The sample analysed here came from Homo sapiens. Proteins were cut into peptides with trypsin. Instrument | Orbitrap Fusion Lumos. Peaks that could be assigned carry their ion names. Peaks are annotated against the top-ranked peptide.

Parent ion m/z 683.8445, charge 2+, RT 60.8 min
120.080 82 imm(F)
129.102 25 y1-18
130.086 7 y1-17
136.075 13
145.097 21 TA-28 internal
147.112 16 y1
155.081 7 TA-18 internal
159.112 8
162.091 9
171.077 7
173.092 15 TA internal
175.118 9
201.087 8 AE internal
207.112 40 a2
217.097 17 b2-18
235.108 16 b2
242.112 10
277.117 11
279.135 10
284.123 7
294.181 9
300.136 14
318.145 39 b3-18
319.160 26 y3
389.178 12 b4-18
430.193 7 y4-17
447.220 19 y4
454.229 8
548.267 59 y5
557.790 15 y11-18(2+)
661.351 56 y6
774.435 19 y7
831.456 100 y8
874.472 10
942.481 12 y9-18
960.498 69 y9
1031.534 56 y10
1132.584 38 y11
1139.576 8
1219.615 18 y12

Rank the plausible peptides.
#1 FSTAEGLLTQGDK, probability 0.99